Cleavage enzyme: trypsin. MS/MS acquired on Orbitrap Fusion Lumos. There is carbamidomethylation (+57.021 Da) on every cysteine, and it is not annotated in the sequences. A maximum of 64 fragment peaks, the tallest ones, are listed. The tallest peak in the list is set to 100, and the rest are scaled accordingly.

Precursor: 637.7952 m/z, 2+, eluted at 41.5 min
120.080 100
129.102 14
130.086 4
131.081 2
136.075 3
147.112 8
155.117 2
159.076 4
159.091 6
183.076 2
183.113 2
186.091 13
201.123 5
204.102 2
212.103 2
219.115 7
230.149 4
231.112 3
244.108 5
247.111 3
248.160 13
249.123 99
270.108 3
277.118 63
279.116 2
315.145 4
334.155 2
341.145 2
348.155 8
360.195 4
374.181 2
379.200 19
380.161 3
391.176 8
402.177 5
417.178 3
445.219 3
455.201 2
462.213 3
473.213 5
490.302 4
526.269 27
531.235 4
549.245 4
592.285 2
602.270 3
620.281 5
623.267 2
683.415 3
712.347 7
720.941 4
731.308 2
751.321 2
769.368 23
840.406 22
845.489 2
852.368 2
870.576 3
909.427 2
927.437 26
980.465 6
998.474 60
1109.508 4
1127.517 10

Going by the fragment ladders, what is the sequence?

The precursor sits at m/z 637.7952 with charge 2+, so the neutral mass is 1273.576 Da.

y series | from C-terminus | start H2O + H+ (19.018):
y1 147.112: +128.094 = K
y2 248.160: +101.048 = T
y3 379.200: +131.040 = M
y4 526.269: +147.069 = F
y5 712.347: +186.078 = W
y6 769.368: +57.021 = G
y7 840.406: +71.038 = A
y8 927.437: +87.031 = S
y9 998.474: +71.037 = A
y10 1127.517: +129.043 = E
Last y ion to MH+: 147.07 = F

b-ion ladder, read starting at the N-terminus, from a single proton (1.007):
b2 277.118: +276.111 = a gap that fits E + F (order open)
b3 348.155: +71.037 = A

The match is the peptide FEASAGWFMTK. Its calculated mass is 1273.580 Da.

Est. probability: 0.99
Identified fragments: 147.11 -> y(1), 248.16 -> y(2), 379.20 -> y(3), 526.27 -> y(4), 712.35 -> y(5), 769.37 -> y(6), 840.41 -> y(7), 927.44 -> y(8), 998.47 -> y(9), 1127.52 -> y(10), 277.12 -> b(2), 348.16 -> b(3), 129.10 -> y(1)-H2O, 130.09 -> y(1)-NH3, 230.15 -> y(2)-H2O, 909.43 -> y(8)-H2O, 980.47 -> y(9)-H2O, 1109.51 -> y(10)-H2O, 417.18 -> b(4)-H2O, 731.31 -> b(7)-H2O, 249.12 -> a(2), 131.08 -> AS-CO internal, 159.08 -> AS internal, 244.11 -> GW internal, 279.12 -> FM internal, 315.15 -> AGW internal, 334.16 -> WF internal, 380.16 -> FMT internal, 391.18 -> GWF internal, 402.18 -> SAGW internal, 462.21 -> AGWF internal, 120.08 -> immonium F, 159.09 -> immonium W